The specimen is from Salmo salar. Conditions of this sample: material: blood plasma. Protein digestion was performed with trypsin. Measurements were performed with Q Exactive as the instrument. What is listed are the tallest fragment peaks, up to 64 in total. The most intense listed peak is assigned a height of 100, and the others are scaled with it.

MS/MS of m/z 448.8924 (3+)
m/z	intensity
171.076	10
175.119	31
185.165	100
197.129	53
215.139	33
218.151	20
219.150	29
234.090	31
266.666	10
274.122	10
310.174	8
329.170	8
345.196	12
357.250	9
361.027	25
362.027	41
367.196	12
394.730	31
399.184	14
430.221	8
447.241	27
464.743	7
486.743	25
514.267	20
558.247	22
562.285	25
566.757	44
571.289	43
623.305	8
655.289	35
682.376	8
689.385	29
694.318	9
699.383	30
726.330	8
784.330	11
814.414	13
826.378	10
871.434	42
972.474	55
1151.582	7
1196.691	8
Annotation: 310.174 is y2 +YK | 367.196 is y3 +G | 514.267 is y4 +F | 571.289 is y5 +G | 699.383 is y6 +K | 814.414 is y7 +D | 871.434 is y8 +G | 972.474 is y9 +T | 486.743 is y9^2 | 566.757 is y10^2 +C(cam) | 623.305 is y11^2 +L | 558.247 is y10-17^2 | 185.165 is a2 | 345.196 is a3 | 274.122 is LC(cam) internal
Top hit: VLC(cam)TGDKGFGYK (99%)
PTMs: carbamidomethylation on C3
Formula: C60H93N15O18S
Theoretical neutral mass: 1343.6544 Da
Cleavages seen: 10 of 11
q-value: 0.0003
Order not fixed by the main ion series: Y11-K12